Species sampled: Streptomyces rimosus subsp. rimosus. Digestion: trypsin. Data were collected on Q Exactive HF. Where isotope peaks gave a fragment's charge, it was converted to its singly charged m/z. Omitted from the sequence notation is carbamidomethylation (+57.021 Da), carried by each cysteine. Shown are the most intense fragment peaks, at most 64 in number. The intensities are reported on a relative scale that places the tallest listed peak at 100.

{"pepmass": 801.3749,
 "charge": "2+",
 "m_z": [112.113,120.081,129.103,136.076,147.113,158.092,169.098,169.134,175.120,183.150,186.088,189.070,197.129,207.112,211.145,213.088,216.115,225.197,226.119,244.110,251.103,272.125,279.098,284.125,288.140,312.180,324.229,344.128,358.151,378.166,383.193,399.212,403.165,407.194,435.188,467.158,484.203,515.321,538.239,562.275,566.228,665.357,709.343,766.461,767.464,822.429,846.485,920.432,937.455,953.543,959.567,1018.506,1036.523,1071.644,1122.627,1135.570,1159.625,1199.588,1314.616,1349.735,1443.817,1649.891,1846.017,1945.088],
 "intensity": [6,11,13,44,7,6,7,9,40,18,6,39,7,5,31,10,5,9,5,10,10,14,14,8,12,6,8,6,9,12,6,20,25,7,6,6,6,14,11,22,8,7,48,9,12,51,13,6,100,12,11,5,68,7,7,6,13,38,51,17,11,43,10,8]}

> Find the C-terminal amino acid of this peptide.
Arginine, i.e. R.

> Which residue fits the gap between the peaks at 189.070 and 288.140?
Subtraction gives 99.070, which matches the residue mass of valine (V) (99.068).

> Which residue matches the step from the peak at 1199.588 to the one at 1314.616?
Gap of 115.028 observed, consistent with residue mass 115.027 for aspartate (D).

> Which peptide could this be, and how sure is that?
#1 MGVDYVDIFYSHR: near certain, 99%

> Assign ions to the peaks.
120.081 -> Imm-F | 136.076 -> Imm-Y | 158.092 -> y1-NH3 | 175.120 -> y1 | 189.070 -> b2 | 251.103 -> int. YS | 272.125 -> int. GVD | 279.098 -> int. DY | 288.140 -> b3 | 312.180 -> y2 | 378.166 -> int. VDY | 399.212 -> y3 | 403.165 -> b4 | 435.188 -> int. GVDY | 538.239 -> a5 | 562.275 -> y4 | 566.228 -> b5 | 709.343 -> y5 | 822.429 -> y6 | 920.432 -> y7-NH3 | 937.455 -> y7 | 1018.506 -> y8-H2O | 1036.523 -> y8 | 1199.588 -> y9 | 1314.616 -> y10

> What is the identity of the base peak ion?
The peak at m/z 937.455 comes from y7, that is, the last 7 residues (DIFYSHR), charge 1+.

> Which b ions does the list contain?
b2, b3, b4 and b5.

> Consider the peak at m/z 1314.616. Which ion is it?
At m/z 1314.616: y10, corresponding to the last 10 residues (DYVDIFYSHR), charge 1+.

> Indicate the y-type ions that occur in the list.
y1, y2, y3, y4, y5, y6, y7, y8, y9 and y10.